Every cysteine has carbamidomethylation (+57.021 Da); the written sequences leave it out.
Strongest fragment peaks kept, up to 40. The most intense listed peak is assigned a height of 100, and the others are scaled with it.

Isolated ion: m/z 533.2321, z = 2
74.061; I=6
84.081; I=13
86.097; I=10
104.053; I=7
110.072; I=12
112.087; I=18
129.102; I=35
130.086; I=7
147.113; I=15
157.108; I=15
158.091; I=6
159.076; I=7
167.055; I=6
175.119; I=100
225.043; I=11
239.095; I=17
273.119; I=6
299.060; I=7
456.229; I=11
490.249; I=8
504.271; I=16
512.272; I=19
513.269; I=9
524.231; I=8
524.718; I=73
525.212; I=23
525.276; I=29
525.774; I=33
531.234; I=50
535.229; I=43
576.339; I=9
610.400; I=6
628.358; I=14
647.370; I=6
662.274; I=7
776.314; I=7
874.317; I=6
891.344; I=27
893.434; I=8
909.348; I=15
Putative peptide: RCVDMNDR
Estimated probability: 0.99
PTMs: only the fixed ones; Formula: C39H68N16O15S2; Precursor mass error: +0.5 ppm; Explained intensity: 53%; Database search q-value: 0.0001; Order not shown by the fragments: C2-D4
Explained peaks: 175.12 (y1); 535.23 (y4); 909.35 (y7); 531.23 (b4); 662.27 (b5); 776.31 (b6); 891.34 (b7); 157.11 (y1-H2O); 158.09 (y1-NH3); 273.12 (y2-NH3); 874.32 (b7-NH3); 524.23 (p-H2O++); 524.72 (p-NH3++); 104.05 (imm M); 112.09 (imm R-NH3)

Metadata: The peptides result from digestion with trypsin.